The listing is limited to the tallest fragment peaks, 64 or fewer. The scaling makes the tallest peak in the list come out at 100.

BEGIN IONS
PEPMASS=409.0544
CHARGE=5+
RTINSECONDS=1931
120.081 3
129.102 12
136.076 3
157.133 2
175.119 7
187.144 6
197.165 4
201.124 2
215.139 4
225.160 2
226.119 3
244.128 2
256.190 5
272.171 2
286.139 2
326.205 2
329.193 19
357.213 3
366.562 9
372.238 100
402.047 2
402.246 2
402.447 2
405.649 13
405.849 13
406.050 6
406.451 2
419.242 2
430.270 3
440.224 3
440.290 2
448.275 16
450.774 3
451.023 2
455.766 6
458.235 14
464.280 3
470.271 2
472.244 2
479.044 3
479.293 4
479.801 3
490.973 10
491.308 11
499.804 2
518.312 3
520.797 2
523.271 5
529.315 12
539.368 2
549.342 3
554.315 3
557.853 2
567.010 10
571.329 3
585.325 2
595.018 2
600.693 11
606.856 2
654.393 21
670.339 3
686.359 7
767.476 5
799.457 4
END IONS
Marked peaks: 175.12 y1, 187.14 int. LT-CO, 215.14 int. LT, 225.16 b2-NH3, 244.13 int. DK, 326.21 b3-NH3, 329.19 y5-NH3++, 357.21 int. LDK, 372.24 y9+++, 405.65 parent-NH3^5, 405.85 parent-NH3^5 M+1, 406.05 parent-NH3^5 M+2, 419.24 y3, 430.27 y7++, 448.28 y11+++, 455.77 b8-NH3++, 464.28 b8++, 472.24 int. DKLD, 490.97 y12+++, 491.31 y12+++ M+1, 499.80 y8-NH3++, 518.31 y4, 529.32 y13+++, 549.34 y9-NH3++, 554.32 b5-NH3, 557.85 y9++, 567.01 y14+++, 600.69 y15+++, 606.86 y10-NH3++
Best candidate: KLTLDKLDVRGKRVIMR, probability 99%
Modifications: none
Theoretical neutral mass: 2040.2354 Da
Cleavages seen: 10 of 16
From protein: Phosphoglycerate kinase 2 (PGK2, P07205)
Residues: 6-22
Residues whose order the peaks leave open: K1-L2, L7-D8, V9-R10, G11-R13, I15-M16

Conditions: Species: Homo sapiens. For digestion, trypsin was used. Ions fragmented via HCD.